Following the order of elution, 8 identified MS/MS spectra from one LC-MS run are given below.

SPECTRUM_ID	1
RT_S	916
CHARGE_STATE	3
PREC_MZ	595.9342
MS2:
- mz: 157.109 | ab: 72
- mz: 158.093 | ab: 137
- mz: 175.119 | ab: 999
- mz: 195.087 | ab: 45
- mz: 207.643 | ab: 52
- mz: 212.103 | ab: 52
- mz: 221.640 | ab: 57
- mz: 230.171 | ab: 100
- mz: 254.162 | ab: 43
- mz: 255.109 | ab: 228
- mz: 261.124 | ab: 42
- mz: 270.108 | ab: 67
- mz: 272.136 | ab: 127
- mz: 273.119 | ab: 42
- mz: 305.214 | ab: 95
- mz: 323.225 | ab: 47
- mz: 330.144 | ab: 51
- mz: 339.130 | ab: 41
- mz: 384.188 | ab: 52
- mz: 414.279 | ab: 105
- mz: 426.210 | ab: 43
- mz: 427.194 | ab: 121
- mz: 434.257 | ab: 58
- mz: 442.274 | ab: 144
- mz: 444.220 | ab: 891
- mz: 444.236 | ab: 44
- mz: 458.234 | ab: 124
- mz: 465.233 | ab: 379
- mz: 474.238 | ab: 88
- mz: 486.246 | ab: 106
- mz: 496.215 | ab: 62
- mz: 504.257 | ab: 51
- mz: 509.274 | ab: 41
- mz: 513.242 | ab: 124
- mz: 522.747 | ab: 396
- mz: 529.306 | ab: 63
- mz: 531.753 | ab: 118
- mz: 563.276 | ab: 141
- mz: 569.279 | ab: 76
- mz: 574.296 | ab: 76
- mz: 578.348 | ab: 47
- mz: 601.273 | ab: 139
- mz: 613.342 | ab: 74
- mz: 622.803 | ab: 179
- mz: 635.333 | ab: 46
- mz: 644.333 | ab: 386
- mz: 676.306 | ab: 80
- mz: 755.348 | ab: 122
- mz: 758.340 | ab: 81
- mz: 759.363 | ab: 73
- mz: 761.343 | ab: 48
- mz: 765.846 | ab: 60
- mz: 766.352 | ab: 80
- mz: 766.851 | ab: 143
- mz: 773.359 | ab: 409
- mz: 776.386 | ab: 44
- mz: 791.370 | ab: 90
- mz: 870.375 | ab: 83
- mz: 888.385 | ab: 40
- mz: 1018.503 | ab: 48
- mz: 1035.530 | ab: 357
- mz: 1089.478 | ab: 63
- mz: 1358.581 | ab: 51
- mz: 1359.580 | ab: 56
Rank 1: [+304.2071]-HSDDRPYS[+79.9663]PGDR, secure
Fragment assignments:
175.119 y1
444.220 y4
773.359 y7-H3PO4
522.747 y9-H3PO4++
644.333 b3
465.233 y8-H3PO4++
622.803 b8-H3PO4++
442.274 b1
563.276 parent-H3PO4+++
158.093 y1-NH3
272.136 y2-H2O
513.242 y5-H3PO4
458.234 b5++
427.194 y4-NH3
414.279 a1
305.214 tag ion
676.306 y6-H3PO4
759.363 b4
157.109 y1-H2O
270.108 internal PGD
529.306 b2
221.640 b1++
330.144 y3-NH3
254.162 internal RP
426.210 y4-H2O
261.124 internal PY
273.119 y2-NH3

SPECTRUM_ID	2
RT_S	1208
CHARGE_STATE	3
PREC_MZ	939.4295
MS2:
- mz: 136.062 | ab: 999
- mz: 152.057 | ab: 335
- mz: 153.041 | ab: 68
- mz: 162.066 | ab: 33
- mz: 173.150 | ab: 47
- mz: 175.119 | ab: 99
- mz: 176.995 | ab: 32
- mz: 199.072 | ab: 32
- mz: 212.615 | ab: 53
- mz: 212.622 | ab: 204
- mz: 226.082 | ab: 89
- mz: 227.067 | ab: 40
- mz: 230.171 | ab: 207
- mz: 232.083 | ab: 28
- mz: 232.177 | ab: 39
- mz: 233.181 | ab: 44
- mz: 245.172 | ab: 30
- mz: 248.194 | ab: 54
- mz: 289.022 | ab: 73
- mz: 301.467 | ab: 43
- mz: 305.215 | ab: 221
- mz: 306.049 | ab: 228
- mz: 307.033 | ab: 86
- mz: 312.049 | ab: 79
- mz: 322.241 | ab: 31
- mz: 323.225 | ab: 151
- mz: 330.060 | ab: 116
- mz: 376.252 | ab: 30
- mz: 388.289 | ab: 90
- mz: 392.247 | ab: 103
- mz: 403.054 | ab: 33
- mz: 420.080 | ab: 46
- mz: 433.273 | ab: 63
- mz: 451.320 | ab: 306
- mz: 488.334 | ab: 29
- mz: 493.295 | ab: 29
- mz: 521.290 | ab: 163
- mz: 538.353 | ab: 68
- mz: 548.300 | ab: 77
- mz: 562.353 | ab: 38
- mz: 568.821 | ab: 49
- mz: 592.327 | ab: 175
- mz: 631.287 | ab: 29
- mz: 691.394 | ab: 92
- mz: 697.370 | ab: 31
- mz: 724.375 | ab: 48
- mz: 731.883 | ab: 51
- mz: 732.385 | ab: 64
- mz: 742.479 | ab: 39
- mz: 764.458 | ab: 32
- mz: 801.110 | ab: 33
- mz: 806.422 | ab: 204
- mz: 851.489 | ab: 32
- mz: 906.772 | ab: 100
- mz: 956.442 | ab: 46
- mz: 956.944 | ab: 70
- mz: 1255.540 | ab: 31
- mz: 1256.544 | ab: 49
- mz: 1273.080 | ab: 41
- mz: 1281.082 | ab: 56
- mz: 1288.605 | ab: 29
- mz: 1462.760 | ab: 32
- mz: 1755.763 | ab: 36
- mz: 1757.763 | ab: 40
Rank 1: [+304.2071]-SEAVDSC[+58.0055]SDS[+79.9663]QERESGQQK[+304.2071], probable
Fragment assignments:
451.320 y1
305.215 tag ion
806.422 b5
592.327 b3
521.290 b2
392.247 b1
906.772 parent-H3PO4+++
691.394 b4
956.944 y14-H3PO4++
732.385 y10-H3PO4++ iso1
731.883 y10-H3PO4++
568.821 y7++
562.353 y2-NH3
1462.760 y10-H3PO4
851.489 y5
764.458 y4
697.370 y9++
493.295 a2

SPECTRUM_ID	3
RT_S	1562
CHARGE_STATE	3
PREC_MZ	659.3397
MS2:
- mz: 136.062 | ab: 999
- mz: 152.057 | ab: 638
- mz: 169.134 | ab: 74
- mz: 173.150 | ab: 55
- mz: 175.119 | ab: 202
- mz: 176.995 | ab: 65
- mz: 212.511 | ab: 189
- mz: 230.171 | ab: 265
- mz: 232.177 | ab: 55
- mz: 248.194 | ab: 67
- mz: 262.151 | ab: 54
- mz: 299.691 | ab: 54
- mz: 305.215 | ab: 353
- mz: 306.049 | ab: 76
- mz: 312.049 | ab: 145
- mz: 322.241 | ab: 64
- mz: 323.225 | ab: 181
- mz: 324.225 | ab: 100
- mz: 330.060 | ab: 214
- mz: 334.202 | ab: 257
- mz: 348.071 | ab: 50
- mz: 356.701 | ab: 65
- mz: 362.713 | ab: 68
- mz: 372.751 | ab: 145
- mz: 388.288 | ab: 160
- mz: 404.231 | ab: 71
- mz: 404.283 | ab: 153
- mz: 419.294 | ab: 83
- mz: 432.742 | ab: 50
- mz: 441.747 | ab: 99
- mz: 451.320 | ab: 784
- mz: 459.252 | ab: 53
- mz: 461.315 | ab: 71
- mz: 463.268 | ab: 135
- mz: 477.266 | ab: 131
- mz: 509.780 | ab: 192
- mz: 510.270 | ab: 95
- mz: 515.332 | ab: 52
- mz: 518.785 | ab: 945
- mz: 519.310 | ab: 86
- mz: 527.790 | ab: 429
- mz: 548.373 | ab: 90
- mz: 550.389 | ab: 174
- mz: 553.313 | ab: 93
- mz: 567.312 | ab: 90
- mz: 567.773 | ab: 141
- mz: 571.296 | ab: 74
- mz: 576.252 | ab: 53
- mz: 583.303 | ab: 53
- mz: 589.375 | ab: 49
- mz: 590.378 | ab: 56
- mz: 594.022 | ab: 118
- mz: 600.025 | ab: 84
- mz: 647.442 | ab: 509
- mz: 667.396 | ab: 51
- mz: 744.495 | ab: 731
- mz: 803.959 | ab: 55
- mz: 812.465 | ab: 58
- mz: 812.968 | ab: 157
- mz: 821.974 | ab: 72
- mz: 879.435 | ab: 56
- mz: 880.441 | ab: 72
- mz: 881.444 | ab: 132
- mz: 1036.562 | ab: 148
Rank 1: [+304.2071]-RHS[+79.9663]GTGAT[+79.9663]PPVK[+304.2071], secure
Fragment assignments:
451.320 y1
744.495 y4
647.442 y3
305.215 tag ion
334.202 b3-H3PO4++
550.389 y2
372.751 y4++
567.773 b8-H3PO4++
477.266 b7-H3PO4++
324.225 y3++
441.747 b6-H3PO4++
461.315 b1
362.713 b4-H3PO4++
299.691 b2++
667.396 b3-H3PO4

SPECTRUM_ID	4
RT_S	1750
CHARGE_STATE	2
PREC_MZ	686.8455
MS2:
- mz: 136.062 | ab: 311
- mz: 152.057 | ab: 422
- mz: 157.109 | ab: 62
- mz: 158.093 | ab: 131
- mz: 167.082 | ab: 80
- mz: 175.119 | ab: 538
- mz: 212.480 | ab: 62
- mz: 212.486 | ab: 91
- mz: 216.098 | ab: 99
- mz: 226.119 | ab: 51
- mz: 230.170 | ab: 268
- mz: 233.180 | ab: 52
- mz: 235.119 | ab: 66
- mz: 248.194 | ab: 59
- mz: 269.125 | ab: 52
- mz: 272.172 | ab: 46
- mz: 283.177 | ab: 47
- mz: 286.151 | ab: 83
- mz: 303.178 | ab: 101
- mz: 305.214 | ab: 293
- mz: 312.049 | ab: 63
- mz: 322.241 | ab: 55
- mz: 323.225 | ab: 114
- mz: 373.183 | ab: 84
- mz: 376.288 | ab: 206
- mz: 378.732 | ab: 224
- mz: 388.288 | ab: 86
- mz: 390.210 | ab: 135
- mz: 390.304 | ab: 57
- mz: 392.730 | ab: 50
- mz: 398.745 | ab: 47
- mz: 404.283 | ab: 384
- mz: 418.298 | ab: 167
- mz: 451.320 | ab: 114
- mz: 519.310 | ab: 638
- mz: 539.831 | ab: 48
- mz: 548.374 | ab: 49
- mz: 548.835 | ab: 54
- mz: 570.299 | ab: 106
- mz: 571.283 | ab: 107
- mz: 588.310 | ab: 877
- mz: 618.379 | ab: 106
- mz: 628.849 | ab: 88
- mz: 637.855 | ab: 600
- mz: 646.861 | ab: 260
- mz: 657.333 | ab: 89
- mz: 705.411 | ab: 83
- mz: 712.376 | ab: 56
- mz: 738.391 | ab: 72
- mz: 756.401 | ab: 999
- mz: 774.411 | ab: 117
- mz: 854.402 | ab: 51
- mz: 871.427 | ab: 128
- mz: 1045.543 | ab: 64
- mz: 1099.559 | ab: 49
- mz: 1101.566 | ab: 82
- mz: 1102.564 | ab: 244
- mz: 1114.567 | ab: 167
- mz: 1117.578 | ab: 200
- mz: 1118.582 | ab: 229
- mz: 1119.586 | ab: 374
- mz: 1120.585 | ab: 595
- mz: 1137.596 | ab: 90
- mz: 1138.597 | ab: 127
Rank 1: [+304.2071]-VDVS[+79.9663]PTSQR, secure
Fragment assignments:
756.401 y7-H3PO4
588.310 y5
519.310 b2
637.855 parent-H3PO4++
175.119 y1
404.283 b1
305.214 tag ion
376.288 a1
390.210 y3
158.093 y1-NH3
871.427 y8-H3PO4
571.283 y5-NH3
618.379 b3
570.299 y5-H2O
303.178 y2
216.098 internal SQ
657.333 y6-H3PO4
373.183 y3-NH3
286.151 y2-NH3
157.109 y1-H2O

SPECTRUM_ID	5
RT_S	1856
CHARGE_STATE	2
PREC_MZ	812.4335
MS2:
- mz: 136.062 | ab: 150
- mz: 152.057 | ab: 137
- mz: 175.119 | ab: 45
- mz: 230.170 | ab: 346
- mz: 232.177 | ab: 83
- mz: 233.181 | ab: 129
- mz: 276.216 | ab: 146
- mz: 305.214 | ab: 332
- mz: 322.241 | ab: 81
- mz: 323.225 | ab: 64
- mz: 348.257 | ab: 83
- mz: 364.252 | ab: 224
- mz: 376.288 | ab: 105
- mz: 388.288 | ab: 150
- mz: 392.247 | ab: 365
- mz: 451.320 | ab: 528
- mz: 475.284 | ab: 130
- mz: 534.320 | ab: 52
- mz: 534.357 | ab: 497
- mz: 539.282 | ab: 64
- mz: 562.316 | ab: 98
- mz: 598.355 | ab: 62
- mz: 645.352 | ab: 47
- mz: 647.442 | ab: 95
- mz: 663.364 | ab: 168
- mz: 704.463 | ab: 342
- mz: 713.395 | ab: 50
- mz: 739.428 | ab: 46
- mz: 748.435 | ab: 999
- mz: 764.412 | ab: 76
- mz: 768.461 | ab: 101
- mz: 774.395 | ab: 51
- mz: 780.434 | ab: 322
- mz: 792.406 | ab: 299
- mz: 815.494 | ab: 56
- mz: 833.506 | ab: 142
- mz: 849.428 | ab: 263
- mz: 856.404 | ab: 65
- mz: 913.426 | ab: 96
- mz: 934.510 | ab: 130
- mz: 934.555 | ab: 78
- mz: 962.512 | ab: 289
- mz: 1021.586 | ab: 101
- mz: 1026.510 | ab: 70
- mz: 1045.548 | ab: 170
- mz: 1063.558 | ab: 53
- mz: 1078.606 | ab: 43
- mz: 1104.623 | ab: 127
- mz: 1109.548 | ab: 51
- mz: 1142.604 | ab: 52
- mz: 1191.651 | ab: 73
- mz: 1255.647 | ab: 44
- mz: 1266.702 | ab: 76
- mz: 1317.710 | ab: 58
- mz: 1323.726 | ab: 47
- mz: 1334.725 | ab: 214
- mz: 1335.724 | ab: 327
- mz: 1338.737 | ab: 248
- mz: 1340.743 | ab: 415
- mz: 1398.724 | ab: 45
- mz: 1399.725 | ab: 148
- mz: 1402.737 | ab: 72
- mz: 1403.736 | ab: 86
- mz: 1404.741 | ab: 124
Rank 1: [+304.2071]-SM[+15.9949]STDALM[+15.9949]K[+304.2071], probable
Fragment assignments:
451.320 y1
534.357 y2-CH4SO
392.247 b1
305.214 tag ion
780.434 parent-CH4SO++
962.512 b7-CH4SO
849.428 b6-CH4SO
364.252 a1
663.364 b4-CH4SO
833.506 y5-CH4SO
475.284 b2-CH4SO
1021.586 y7-CH4SO
562.316 b3-CH4SO
913.426 b6
647.442 y3-CH4SO
934.555 y6-CH4SO
1026.510 b7
539.282 b2
598.355 y2
1109.548 b8-CH4SO

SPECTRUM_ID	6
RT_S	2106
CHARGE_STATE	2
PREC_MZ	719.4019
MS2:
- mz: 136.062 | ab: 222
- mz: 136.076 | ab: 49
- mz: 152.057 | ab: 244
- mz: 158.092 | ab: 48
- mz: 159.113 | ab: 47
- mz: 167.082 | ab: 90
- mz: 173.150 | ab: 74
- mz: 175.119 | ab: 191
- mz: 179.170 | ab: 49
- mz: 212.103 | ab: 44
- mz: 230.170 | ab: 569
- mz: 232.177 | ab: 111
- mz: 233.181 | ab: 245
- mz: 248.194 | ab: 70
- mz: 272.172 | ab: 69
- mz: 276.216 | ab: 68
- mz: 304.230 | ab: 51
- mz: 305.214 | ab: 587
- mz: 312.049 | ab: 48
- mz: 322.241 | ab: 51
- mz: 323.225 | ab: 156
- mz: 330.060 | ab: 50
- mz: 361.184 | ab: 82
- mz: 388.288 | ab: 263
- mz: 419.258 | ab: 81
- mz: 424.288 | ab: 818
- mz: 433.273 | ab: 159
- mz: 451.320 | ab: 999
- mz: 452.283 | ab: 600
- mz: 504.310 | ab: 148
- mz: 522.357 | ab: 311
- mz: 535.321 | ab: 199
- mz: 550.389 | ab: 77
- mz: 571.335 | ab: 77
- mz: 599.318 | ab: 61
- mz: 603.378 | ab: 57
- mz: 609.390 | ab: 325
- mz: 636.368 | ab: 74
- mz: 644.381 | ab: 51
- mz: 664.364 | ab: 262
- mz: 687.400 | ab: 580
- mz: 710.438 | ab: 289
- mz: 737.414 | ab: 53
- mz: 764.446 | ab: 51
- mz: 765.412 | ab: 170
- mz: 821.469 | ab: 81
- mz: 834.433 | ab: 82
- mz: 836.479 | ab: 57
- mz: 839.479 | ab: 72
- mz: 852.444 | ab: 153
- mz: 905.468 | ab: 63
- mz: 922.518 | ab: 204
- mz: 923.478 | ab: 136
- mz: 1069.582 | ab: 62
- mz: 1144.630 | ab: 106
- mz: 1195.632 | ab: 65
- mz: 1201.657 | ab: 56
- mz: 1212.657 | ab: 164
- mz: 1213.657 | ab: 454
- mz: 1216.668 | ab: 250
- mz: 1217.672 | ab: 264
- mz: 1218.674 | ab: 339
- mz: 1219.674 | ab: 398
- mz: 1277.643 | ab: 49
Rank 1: [+304.2071]-FM[+15.9949]ETSAK[+304.2071], secure
Fragment assignments:
451.320 y1
424.288 a1
452.283 b1
305.214 tag ion
687.400 parent-CH4SO++
609.390 y3
522.357 y2
710.438 y4
664.364 b3-CH4SO
922.518 y6-CH4SO
535.321 b2-CH4SO
765.412 b4-CH4SO
852.444 b5-CH4SO
923.478 b6-CH4SO
821.469 y5-H2O
839.479 y5
599.318 b2

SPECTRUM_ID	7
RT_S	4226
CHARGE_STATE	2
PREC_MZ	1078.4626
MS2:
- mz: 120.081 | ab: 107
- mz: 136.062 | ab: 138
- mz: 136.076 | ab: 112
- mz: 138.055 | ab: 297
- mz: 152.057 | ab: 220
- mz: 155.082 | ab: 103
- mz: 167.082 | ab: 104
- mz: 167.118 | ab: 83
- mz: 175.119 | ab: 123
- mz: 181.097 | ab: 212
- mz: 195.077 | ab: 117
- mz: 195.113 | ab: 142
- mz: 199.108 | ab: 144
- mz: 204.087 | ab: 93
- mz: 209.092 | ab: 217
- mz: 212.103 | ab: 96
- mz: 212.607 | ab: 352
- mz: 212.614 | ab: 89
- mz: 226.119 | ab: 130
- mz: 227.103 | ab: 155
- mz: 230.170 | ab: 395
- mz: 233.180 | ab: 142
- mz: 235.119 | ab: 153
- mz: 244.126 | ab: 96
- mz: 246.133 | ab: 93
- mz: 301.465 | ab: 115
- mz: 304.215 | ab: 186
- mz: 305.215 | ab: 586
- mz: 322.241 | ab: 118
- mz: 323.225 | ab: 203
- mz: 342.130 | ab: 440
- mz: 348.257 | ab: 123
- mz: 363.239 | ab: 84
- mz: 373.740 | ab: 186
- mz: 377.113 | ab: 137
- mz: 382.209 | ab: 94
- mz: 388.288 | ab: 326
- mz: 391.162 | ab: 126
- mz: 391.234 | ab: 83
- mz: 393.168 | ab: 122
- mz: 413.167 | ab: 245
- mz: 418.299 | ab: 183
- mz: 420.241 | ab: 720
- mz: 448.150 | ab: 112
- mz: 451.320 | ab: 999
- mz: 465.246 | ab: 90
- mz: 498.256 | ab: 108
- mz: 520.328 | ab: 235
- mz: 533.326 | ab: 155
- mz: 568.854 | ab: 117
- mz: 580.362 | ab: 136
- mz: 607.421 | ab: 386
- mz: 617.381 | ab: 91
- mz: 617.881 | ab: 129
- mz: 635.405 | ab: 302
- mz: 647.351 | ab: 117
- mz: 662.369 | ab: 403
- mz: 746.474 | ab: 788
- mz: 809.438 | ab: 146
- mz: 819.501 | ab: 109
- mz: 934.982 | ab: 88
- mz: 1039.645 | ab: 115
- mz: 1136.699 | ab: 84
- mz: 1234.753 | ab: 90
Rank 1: [+304.2071]-DLEFC[+58.0055]S[+79.9663]T[+79.9663]EEEK[+304.2071], probable
Fragment assignments:
451.320 y1
420.241 b1
305.215 tag ion
662.369 b3
533.326 b2
809.438 b4
580.362 y2
120.081 imm. F

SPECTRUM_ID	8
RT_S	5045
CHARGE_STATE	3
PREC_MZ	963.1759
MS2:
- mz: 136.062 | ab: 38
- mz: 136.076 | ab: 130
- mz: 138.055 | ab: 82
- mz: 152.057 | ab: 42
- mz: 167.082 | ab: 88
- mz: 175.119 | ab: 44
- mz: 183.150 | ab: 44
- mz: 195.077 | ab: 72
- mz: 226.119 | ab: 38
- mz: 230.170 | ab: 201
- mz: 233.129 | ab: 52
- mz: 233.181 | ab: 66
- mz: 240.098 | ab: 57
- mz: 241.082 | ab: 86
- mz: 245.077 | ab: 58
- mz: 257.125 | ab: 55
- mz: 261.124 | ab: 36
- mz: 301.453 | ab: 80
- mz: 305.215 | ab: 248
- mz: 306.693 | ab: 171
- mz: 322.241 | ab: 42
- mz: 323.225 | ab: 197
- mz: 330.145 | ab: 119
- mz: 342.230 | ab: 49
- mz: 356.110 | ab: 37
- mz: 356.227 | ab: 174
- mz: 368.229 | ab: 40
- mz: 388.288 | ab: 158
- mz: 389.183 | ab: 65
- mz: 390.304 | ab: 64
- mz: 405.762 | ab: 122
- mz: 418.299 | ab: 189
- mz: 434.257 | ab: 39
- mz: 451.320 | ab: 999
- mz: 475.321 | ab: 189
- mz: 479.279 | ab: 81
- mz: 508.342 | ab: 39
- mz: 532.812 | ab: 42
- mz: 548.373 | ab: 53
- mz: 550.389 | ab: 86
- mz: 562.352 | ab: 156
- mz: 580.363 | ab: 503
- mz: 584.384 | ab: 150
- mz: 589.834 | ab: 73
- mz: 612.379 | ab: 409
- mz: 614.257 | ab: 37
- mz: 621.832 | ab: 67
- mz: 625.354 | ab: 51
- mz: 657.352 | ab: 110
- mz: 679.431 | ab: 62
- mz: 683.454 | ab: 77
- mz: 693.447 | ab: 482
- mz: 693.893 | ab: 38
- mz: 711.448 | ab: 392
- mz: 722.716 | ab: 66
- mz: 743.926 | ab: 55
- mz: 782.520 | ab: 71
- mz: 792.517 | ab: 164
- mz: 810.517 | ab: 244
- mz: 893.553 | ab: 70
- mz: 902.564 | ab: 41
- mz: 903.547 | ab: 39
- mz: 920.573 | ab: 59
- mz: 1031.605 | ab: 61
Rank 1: [+304.2071]-LGHVVM[+15.9949]GNNAVS[+79.9663]PYQQVIEK[+304.2071], probable; else [+304.2071]-LGHVVM[+15.9949]GNNAVSPY[+79.9663]QQVIEK[+304.2071], outside chance
Fragment assignments (best match):
451.320 y1
580.363 y2
693.447 y3
612.379 b3
711.448 b4
305.215 tag ion
810.517 b5
418.299 b1
475.321 b2
356.227 b4++
306.693 b3++
792.517 y4
562.352 y2-H2O
584.384 a3
136.076 imm. Y
405.762 b5++
657.352 b10++
479.279 b6++
683.454 a4
782.520 a5
893.553 b6-CH4SO
621.832 b9++
389.183 internal PYQ
390.304 a1
1031.605 y6-NH3
920.573 y5
257.125 internal QQ
233.129 internal PY-CO
902.564 y5-H2O
903.547 y5-NH3
261.124 internal PY

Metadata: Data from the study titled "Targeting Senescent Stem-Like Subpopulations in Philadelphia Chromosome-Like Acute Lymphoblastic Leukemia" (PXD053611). The sample analysed here came from Mus musculus. The study looks for mechanisms of therapeutic escape in CRLF2-rearranged Ph-like acute lymphoblastic leukemia patient-derived xenografts treated in vivo with the JAK inhibitor ruxolitinib. Leukemia cells harvested at five treatment timepoints from two xenograft models were combined in one TMT16 phosphoproteomics pool. The pool was fractionated, and each run is one fraction. Sample details: run type: fraction series; material: leukemia cells from xenograft; health: CRLF2-rearranged Ph-like B-cell acute lymphoblastic leukemia; treatment: ruxolitinib in vivo; extract: TiO2 phosphopeptide enrichment; mixed channels: ruxolitinib 0, 3, 7, 28, 56 days in two xenograft models; fraction: 9. The peptides result from digestion with trypsin. Setup: Q Exactive HF, HCD.